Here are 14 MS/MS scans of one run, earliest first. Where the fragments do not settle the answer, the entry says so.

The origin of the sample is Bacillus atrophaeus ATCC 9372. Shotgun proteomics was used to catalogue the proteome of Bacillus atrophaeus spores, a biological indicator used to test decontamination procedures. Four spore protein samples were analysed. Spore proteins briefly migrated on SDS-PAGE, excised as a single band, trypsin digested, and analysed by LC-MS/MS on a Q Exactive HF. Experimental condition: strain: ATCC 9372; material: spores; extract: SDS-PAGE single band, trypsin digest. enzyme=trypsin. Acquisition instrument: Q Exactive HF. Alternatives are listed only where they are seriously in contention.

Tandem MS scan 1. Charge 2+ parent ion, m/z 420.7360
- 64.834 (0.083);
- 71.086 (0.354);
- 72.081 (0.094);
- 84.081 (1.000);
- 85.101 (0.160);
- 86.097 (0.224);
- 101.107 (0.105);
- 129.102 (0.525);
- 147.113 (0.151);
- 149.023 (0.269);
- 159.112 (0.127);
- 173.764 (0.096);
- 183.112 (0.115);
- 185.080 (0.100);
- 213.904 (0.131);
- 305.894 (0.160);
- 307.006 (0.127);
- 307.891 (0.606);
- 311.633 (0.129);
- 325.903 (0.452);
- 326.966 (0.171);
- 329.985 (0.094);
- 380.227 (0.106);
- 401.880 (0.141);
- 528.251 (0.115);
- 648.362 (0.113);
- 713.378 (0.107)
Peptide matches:
1) KALFM[Oxidation]SK, 0.90
PTMs: oxidation on M5 | Backbone bonds with an ion: 2 of 6 | Measured neutral mass: 839.457 Da | Residues whose order the peaks leave open: K1-L3, F4-S6
Ions assigned:
* 84.081 = imm. K-17
* 86.097 = imm. L/I
* 101.107 = a1
* 129.102 = y1-18
* 147.113 = y1
* 183.112 = b2-17
* 528.251 = y4

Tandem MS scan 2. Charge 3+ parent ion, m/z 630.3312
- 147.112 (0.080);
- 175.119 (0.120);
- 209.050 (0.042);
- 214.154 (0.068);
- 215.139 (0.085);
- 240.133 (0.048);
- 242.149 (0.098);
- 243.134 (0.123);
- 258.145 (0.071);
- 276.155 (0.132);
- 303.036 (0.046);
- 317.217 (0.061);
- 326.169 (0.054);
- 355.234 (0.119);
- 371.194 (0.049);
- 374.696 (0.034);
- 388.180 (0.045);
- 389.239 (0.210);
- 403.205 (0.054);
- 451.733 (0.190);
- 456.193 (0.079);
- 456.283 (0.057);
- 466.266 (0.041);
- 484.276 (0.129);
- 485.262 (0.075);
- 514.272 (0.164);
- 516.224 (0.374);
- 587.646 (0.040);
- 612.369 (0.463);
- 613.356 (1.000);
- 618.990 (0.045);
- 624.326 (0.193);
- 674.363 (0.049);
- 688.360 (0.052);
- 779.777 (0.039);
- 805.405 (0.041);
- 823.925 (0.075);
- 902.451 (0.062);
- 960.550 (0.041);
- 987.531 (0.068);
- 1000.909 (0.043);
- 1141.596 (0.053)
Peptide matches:
1) ELEKRPYAPGPHGPGQR, 0.90
PTMs: none | Backbone bonds with an ion: 7 of 16 | Measured neutral mass: 1887.972 Da | Residues whose order the peaks leave open: E1-L2, E3-A8, G13-Q16
Ions assigned:
* 175.119 = y1
* 215.139 = a2
* 243.134 = b2
* 326.169 = y6^2
* 374.696 = y7^2
* 403.205 = y8^2
* 451.733 = y9^2
* 485.262 = b8-18^2
* 514.272 = y5
* 624.326 = precursor-18^3
* 688.360 = b12^2
* 805.405 = y8
* 823.925 = y15^2
* 902.451 = y9
* 987.531 = b8
* 1141.596 = b10

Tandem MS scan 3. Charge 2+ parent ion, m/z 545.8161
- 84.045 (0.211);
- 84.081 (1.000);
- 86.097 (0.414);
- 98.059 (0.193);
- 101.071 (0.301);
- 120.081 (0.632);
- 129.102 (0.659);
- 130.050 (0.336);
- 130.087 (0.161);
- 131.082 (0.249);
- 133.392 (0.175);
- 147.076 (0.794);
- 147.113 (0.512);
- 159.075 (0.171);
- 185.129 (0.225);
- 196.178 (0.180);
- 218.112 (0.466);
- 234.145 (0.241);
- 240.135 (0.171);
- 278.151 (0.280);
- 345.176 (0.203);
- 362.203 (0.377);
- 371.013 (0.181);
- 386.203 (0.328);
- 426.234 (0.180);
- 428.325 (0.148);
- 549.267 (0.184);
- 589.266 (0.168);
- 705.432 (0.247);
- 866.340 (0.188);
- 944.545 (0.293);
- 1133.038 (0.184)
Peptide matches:
1) KKVSVYPAAQ, 0.90
PTMs: none | Backbone bonds with an ion: 4 of 9 | Measured neutral mass: 1089.618 Da | Residues whose order the peaks leave open: K1-V5, P7-A8
Ions assigned:
* 84.045 = imm. Q-17
* 84.081 = imm. K-17
* 101.071 = imm. Q
* 130.050 = y1-17
* 147.076 = y1
* 218.112 = y2
* 240.135 = int PAA
* 386.203 = y4
* 549.267 = y5
* 705.432 = b6
* 944.545 = b9

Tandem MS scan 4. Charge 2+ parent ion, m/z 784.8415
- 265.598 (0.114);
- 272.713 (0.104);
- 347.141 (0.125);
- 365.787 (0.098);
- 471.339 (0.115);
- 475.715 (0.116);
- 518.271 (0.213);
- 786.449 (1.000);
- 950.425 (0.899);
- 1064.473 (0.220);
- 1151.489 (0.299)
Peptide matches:
1) MSQASNPYGDGQASR, 0.90
PTMs: none | Backbone bonds with an ion: 5 of 14 | Measured neutral mass: 1567.668 Da | Residues whose order the peaks leave open: M1-Q3, P7-D10, G11-R15
Ions assigned:
* 347.141 = b3
* 475.715 = y9^2
* 518.271 = y5
* 950.425 = y9
* 1064.473 = y10
* 1151.489 = y11

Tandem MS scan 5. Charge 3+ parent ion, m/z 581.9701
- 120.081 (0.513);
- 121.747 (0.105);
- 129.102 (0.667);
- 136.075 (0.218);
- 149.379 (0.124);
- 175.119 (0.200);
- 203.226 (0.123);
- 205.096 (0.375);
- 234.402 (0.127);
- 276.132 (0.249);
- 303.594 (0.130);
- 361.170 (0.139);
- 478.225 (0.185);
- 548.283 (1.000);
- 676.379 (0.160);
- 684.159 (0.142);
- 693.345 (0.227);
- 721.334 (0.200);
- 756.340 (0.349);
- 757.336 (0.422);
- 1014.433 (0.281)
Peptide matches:
1) TPNRHDYALKPFER, 0.90
PTMs: none | Backbone bonds with an ion: 5 of 13 | Measured neutral mass: 1742.888 Da | Residues whose order the peaks leave open: T1-D6, Y7-A8, P11-E13
Ions assigned:
* 120.081 = imm. F
* 136.075 = imm. Y
* 175.119 = y1
* 361.170 = b6^2
* 478.225 = b8^2
* 548.283 = y4
* 676.379 = y5
* 693.345 = a6
* 721.334 = b6

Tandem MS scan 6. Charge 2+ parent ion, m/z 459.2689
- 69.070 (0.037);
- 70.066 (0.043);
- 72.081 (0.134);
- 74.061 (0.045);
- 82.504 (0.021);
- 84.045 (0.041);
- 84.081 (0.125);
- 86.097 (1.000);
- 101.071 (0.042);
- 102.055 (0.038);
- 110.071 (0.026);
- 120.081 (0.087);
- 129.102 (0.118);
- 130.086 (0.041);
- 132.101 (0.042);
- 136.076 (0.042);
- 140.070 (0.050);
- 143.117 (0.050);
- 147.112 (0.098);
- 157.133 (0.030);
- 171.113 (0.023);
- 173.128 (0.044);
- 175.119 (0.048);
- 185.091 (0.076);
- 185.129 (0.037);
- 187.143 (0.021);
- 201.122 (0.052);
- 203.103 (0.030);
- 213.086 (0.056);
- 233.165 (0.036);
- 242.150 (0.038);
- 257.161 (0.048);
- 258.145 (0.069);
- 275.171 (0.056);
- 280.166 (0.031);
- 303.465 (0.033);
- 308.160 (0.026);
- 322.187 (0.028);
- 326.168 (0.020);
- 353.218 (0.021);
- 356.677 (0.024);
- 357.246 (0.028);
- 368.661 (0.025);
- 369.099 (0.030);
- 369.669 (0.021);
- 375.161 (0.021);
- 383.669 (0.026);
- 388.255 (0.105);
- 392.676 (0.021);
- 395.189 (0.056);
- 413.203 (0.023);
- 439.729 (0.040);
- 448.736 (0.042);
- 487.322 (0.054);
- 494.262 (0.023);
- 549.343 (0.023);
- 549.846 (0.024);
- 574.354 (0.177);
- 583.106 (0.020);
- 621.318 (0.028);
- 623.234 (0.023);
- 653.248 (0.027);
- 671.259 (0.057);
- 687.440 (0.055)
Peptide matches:
1) ETLSVLQK, 0.99
PTMs: none | Backbone bonds with an ion: 6 of 7 | Measured neutral mass: 916.523 Da | Residues whose order the peaks leave open: E1-T2
Ions assigned:
* 72.081 = imm. V
* 74.061 = imm. T
* 84.045 = imm. E-18
* 84.081 = imm. K-17
* 86.097 = imm. L/I
* 101.071 = imm. Q
* 102.055 = a1
* 129.102 = y1-18
* 130.086 = y1-17
* 147.112 = y1
* 173.128 = int LS-28
* 201.122 = int LS
* 203.103 = a2
* 213.086 = b2-18
* 242.150 = int LQ
* 257.161 = y2-18
* 258.145 = y2-17
* 275.171 = y2
* 326.168 = b3-18
* 388.255 = y3
* 413.203 = b4-18
* 487.322 = y4
* 574.354 = y5
* 687.440 = y6

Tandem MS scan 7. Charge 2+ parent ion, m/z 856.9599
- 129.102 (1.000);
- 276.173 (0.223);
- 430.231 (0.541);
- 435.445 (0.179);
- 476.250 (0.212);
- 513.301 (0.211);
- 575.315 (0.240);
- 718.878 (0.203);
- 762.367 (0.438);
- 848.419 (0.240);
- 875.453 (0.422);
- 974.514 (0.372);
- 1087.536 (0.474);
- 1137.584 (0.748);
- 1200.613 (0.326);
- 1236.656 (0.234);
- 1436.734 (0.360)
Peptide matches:
1) FKAEVYVLSKEEGGR picked at isotope +1, 0.90
PTMs: none | Backbone bonds with an ion: 6 of 14 | Measured neutral mass: 1711.905 Da (M+1 peak) | Residues whose order the peaks leave open: F1-K2, A3-E4, S9-R15
Ions assigned:
* 276.173 = b2
* 476.250 = b4
* 575.315 = b5
* 718.878 = y13^2
* 762.367 = y7
* 875.453 = y8
* 974.514 = y9
* 1137.584 = y10
* 1236.656 = y11
* 1436.734 = y13

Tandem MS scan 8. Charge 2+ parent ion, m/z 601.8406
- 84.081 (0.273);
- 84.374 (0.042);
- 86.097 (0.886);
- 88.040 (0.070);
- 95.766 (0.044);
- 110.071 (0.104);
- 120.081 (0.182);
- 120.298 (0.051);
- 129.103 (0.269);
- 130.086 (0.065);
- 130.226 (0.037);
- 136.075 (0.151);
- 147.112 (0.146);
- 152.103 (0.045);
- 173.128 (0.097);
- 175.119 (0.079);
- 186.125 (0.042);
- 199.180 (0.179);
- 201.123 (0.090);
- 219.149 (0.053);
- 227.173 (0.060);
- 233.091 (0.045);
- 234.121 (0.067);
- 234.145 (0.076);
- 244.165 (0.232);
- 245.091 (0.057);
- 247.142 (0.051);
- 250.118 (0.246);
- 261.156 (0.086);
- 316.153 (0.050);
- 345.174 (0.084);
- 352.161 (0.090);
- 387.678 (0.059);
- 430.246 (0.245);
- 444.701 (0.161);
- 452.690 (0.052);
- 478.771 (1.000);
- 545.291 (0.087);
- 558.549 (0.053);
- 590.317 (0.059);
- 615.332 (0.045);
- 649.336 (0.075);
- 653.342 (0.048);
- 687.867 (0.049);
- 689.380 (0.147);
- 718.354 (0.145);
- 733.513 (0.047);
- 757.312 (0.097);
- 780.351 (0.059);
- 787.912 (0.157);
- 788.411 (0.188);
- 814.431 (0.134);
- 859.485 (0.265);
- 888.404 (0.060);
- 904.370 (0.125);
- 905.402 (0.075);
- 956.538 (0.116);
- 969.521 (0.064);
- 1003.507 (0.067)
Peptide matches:
1) VFPPLASGMKR, 0.90
PTMs: none | Backbone bonds with an ion: 4 of 10 | Measured neutral mass: 1201.667 Da | Residues whose order the peaks leave open: V1-F2, P4-L5, A6-K10
Ions assigned:
* 84.081 = imm. K-17
* 86.097 = imm. L/I
* 120.081 = imm. F
* 175.119 = y1
* 219.149 = a2
* 247.142 = b2
* 430.246 = y8^2
* 478.771 = y9^2
* 649.336 = y6
* 859.485 = y8
* 956.538 = y9

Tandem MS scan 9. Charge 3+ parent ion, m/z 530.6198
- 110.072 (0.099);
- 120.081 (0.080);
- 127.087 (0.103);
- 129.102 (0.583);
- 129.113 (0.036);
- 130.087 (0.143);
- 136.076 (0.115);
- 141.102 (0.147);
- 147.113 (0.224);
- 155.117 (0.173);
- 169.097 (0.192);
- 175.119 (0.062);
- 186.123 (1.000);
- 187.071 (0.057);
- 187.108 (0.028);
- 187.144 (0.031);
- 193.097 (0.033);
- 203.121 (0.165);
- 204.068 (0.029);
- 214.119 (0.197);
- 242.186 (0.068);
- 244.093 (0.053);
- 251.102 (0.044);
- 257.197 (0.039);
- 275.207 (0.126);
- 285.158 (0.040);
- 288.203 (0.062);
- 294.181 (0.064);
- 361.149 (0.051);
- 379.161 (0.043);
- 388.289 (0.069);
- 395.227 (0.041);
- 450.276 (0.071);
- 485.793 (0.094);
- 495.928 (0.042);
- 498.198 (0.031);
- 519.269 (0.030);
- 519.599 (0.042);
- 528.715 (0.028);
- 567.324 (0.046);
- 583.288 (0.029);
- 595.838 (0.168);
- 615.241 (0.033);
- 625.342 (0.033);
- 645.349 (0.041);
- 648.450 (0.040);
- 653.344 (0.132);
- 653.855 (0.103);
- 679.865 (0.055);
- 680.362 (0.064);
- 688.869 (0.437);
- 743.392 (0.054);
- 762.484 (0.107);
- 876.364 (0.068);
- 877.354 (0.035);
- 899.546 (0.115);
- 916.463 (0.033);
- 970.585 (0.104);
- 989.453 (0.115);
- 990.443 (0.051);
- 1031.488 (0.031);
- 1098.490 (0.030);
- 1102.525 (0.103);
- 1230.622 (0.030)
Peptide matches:
1) NVADGYAHNFLLKK, 0.99
PTMs: none | Backbone bonds with an ion: 11 of 13 | Measured neutral mass: 1588.838 Da | Residues whose order the peaks leave open: N1-V2, F10-L11
Ions assigned:
* 110.072 = imm. H
* 120.081 = imm. F
* 129.102 = y1-18
* 130.087 = y1-17
* 136.076 = imm. Y
* 147.113 = y1
* 186.123 = a2
* 187.071 = int AD
* 214.119 = b2
* 242.186 = int LK
* 244.093 = int ADG
* 257.197 = y2-18
* 275.207 = y2
* 285.158 = b3
* 388.289 = y3
* 450.276 = y7^2
* 485.793 = y8^2
* 567.324 = y9^2
* 595.838 = y10^2
* 648.450 = y5
* 653.344 = y11^2
* 679.865 = y12-18^2
* 680.362 = y12-17^2
* 688.869 = y12^2
* 762.484 = y6
* 899.546 = y7
* 970.585 = y8

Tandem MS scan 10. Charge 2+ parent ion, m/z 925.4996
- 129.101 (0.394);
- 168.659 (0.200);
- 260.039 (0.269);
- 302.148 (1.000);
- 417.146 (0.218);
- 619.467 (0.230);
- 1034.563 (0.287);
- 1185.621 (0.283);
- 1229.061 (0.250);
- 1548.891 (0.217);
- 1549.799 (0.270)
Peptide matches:
1) LKHSQALANALGTDKPW, 0.60
Measured neutral mass: 1848.985 Da
Ions assigned:
* 302.148 = y2
* 1034.563 = b10
* 1185.621 = y11

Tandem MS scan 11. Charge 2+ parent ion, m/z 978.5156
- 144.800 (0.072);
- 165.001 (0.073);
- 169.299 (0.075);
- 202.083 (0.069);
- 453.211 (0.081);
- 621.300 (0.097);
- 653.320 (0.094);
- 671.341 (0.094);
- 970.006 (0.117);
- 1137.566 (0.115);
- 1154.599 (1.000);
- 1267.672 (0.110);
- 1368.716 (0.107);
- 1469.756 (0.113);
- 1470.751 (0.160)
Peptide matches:
1) LSNTATTIPVSHISSNWK, 0.90
PTMs: none | Backbone bonds with an ion: 5 of 17 | Measured neutral mass: 1955.017 Da | Residues whose order the peaks leave open: L1-A5, P9-I13, S14-K18
Ions assigned:
* 202.083 = int SN
* 621.300 = y5
* 671.341 = b7-18
* 970.006 = precursor-17^2
* 1137.566 = y10-17
* 1154.599 = y10
* 1267.672 = y11
* 1368.716 = y12
* 1469.756 = y13
* 1470.751 = y13 M+1

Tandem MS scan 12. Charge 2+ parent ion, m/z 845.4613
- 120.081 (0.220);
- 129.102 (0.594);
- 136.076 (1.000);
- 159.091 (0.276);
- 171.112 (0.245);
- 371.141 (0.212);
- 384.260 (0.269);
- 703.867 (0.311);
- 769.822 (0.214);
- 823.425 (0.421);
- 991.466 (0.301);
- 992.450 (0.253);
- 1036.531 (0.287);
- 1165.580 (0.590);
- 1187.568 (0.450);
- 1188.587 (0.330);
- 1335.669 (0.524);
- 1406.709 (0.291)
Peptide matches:
1) IGIAGLENVYEDKLR, 0.90
PTMs: none | Backbone bonds with an ion: 6 of 14 | Measured neutral mass: 1688.908 Da | Residues whose order the peaks leave open: I1-G2, G5-L6, N8-V9, Y10-R15
Ions assigned:
* 136.076 = imm. Y
* 171.112 = b2
* 703.867 = y12^2
* 823.425 = y6
* 1036.531 = y8
* 1165.580 = y9
* 1335.669 = y11
* 1406.709 = y12

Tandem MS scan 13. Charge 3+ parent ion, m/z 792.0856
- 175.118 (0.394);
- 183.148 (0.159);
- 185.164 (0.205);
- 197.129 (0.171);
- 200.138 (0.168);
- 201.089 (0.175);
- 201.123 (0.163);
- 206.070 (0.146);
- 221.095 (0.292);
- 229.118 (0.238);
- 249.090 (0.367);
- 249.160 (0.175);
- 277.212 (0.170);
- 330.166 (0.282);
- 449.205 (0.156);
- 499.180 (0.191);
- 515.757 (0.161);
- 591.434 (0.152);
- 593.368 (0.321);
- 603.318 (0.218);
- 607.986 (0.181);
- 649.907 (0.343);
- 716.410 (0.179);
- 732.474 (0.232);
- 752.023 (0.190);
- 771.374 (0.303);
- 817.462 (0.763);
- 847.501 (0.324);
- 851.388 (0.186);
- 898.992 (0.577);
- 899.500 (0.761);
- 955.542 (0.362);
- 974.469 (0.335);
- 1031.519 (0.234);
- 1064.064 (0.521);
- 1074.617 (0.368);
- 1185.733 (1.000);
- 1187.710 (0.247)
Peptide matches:
1) M[Oxidation]TSELYGYDLPLKDIALIFR, 0.90
PTMs: oxidation on M1 | Backbone bonds with an ion: 9 of 19 | Measured neutral mass: 2373.235 Da | Residues whose order the peaks leave open: M1-T2, S3-E4, G7-D9, P11-K13, I15-F19
Ions assigned:
* 175.118 = y1
* 201.123 = int DL-28
* 221.095 = a2
* 229.118 = int DL
* 249.090 = b2
* 330.166 = int SEL
* 449.205 = int GYDL
* 499.180 = int YGYD
* 593.368 = y10^2
* 649.907 = y11^2
* 732.474 = y6
* 817.462 = y14^2
* 847.501 = y7
* 898.992 = y15^2
* 899.500 = y15^2 M+1
* 955.542 = y16^2
* 1185.733 = y10

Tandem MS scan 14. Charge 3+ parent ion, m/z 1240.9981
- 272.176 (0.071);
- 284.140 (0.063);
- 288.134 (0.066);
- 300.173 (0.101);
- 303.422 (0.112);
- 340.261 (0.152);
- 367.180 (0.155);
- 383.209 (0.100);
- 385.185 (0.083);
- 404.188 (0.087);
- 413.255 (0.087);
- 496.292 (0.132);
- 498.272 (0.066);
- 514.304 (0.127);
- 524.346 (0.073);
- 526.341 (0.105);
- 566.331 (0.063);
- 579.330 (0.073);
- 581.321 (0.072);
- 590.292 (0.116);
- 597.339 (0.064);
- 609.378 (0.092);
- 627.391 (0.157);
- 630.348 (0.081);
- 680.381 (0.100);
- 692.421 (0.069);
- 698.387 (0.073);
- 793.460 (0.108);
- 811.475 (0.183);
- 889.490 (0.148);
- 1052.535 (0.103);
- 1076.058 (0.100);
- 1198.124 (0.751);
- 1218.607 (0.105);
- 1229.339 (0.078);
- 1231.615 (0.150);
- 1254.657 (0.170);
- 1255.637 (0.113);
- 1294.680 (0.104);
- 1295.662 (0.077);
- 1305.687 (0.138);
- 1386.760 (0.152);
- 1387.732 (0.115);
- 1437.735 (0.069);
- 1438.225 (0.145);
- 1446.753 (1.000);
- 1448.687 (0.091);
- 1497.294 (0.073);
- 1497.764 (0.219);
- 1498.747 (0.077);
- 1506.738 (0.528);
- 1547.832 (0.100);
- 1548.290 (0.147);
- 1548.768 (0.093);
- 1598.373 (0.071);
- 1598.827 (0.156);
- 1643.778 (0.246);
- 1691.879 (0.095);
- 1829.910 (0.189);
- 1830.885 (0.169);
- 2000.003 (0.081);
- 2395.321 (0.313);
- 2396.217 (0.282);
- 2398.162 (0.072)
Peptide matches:
1) IIIWTTTPWTIPANLGISVHPDLEYSVISVGGDR, 0.90
PTMs: none | Backbone bonds with an ion: 16 of 33 | Measured neutral mass: 3719.972 Da | Residues whose order the peaks leave open: P8-T10, P12-L15, G16-I17, S18-V19, P21-D22, L23-E24, S26-I28, S29-V30, G31-R34
Ions assigned:
* 272.176 = int IW-28
* 284.140 = int PW
* 288.134 = int WT
* 300.173 = int IW
* 340.261 = b3
* 367.180 = int TPW-18
* 385.185 = int TPW
* 404.188 = y4
* 413.255 = int IIW
* 498.272 = int PWTI
* 514.304 = int IIWT
* 526.341 = b4
* 566.331 = int PANLGI
* 590.292 = y6
* 609.378 = b5-18
* 627.391 = b5
* 811.475 = b7-18
* 889.490 = y9
* 1052.535 = y10
* 1198.124 = y23^2
* 1254.657 = y24^2
* 1294.680 = y12
* 1437.735 = y27-18^2
* 1438.225 = y27-17^2
* 1446.753 = y27^2
* 1497.294 = y28^2
* 1506.738 = y14
* 1643.778 = y15
* 1829.910 = y17
* 2000.003 = y19